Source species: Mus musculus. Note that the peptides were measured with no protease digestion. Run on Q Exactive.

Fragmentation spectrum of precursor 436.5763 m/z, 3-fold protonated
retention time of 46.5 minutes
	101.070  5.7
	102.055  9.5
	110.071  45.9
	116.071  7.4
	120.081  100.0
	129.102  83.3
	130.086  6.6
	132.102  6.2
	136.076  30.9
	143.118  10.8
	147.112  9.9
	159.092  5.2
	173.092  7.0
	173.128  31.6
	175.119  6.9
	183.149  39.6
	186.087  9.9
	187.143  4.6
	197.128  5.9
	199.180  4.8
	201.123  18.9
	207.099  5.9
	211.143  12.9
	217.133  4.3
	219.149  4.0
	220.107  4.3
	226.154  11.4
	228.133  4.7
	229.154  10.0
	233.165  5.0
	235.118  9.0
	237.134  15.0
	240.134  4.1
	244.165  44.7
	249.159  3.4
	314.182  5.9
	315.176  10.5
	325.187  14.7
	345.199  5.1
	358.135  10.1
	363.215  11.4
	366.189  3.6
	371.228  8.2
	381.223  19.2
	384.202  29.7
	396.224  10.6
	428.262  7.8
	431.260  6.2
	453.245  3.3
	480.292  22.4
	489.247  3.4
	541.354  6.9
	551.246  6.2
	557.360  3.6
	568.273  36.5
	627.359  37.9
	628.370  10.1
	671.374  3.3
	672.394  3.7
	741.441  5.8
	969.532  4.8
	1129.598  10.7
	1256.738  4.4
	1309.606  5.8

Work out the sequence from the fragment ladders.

For the precursor at m/z 436.5763 in charge state 3+, the neutral mass is 1306.707 Da.

From the C-terminus, the y series, with water plus one proton (19.018) as its origin:
y1 147.112: +128.094 = K
y2 244.165: +97.053 = P
y3 381.223: +137.058 = H
y4 480.292: +99.069 = V
y5 627.359: +147.067 = F
Remainder from the last y ion to MH+: 680.36 = an unresolved gap

We read the b series from the N-terminus, starting from a proton (1.007):
b2 211.143: +210.136 = a gap consistent with L/I + P
b3 325.187: +114.044 = N
b4 396.224: +71.037 = A
b5 453.245: +57.021 = G
b6 568.273: +115.028 = D

Joining the ladders at b 568.273 and y 627.359: 113.09 = L/I

What the steps support is (210.136 Da)NAGDLFVHPK; they leave the rest open. L is written for L/I.

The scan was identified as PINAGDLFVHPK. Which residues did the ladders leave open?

The gap of 210.136 is PI, calculated 210.137.
The whole peptide comes to 1306.703 Da, against 1306.707 measured.

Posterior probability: 99%
Fragment ions:
immonium F	120.081
y1-H2O	129.102
immonium H	110.071
y2	244.165
a2	183.149
y5	627.359
b6	568.273
internal-FVH	384.202
y4	480.292
y3	381.223
internal-VH	237.134
b3	325.187
b2	211.143
y2-H2O	226.154
y3-H2O	363.215
b4	396.224
internal-NAGD	358.135
y1	147.112
internal-NA	186.087
internal-HP	235.118
y1-NH3	130.086
b6-NH3	551.246
y5++	314.182
internal-IN	228.133
b5	453.245